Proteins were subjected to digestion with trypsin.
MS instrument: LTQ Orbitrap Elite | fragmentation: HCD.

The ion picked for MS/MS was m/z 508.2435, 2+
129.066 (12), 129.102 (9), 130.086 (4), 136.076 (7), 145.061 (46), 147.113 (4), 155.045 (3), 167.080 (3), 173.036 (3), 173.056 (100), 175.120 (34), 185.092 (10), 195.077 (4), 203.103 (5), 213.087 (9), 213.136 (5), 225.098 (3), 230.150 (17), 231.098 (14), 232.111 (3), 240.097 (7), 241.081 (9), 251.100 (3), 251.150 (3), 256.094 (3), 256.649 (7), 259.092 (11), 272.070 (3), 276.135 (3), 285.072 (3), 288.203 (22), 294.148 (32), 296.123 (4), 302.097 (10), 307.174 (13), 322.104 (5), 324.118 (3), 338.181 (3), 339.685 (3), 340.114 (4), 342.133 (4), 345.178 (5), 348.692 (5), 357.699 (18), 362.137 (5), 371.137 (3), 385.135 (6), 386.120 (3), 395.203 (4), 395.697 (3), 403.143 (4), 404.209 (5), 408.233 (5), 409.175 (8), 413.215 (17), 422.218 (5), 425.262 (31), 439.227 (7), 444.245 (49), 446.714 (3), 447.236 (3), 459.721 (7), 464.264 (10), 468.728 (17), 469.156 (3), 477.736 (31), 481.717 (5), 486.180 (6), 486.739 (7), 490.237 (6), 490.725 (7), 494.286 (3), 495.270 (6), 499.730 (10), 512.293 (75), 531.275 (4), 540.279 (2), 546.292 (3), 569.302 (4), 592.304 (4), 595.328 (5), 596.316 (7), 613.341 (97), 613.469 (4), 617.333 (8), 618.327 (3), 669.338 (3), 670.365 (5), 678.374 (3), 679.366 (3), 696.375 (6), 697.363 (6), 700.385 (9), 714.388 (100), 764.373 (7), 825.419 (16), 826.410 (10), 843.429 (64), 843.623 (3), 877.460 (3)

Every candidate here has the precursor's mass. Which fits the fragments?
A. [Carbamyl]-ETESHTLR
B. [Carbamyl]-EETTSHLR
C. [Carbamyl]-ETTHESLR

B; [Carbamyl]-EETTSHLR. The b and y ions that match come to 8 for A, 14 for B and 5 for C.

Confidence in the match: good
Fragment matches: 145.061 -> a1, 173.056 -> b1, 175.120 -> y1, 185.092 -> internal-TT-H2O, 203.103 -> internal-TT, 213.087 -> internal-ET-H2O, 225.098 -> internal-SH, 231.098 -> internal-ET, 251.150 -> internal-HL, 256.649 -> y4++, 288.203 -> y2, 302.097 -> b2, 307.174 -> y5++, 338.181 -> internal-SHL, 348.692 -> y6-H2O++, 357.699 -> y6++, 385.135 -> b3-H2O, 403.143 -> b3, 408.233 -> y3-NH3, 413.215 -> y7-H2O++, 422.218 -> y7++, 425.262 -> y3, 439.227 -> internal-TSHL, 486.180 -> b4-H2O, 494.286 -> y4-H2O, 495.270 -> y4-NH3, 499.730 -> precursor-NH3++, 512.293 -> y4, 595.328 -> y5-H2O, 596.316 -> y5-NH3, 613.341 -> y5, 696.375 -> y6-H2O, 697.363 -> y6-NH3, 714.388 -> y6, 825.419 -> y7-H2O, 826.410 -> y7-NH3, 843.429 -> y7